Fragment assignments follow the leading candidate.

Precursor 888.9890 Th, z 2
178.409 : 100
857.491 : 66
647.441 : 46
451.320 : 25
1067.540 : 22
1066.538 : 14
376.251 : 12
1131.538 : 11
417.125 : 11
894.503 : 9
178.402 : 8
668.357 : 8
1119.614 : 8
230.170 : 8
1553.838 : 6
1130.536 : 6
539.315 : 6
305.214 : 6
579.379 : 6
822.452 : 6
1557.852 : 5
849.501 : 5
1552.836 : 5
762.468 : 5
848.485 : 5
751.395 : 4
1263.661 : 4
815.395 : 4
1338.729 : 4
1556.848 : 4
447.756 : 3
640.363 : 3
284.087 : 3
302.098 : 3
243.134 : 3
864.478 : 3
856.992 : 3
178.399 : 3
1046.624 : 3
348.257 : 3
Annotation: y1 +K(+304.21) = 451.320 | y3 +PV = 647.441 | y4 +D = 762.468 | y5 +S = 849.501 | b1 +(+304.21)-A = 376.251 | b2 +Y = 539.315 | b3 +E = 668.357 | b4 +M(+15.99) = 815.395 | b7 +LSD = 1130.536 | b4-CH4SO = 751.395 | b5-CH4SO = 864.478 | b7-CH4SO = 1066.538 | a1 = 348.257 | a3 = 640.363 | precursor-CH4SO^2 = 856.992 | tag ion = 305.214
Peptide: (+304.21)-AYEM(+15.99)LSDPVK(+304.21)
Assignment confidence: 99%
Chemical formula: C67[13C]14H131N13[15N]4O24S; Theoretical neutral mass: 1775.9625 Da; Matched intensity: 33%; Bond coverage: 8 of 9; Protein match: DnaJ homolog subfamily C member 2 (DNAJC2, Q99543); Position in protein: 144-153; Species: Homo sapiens

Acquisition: The origin of the sample is Homo sapiens. Proteins were subjected to digestion with trypsin. Instrument: Orbitrap Fusion Lumos (fragmentation by HCD).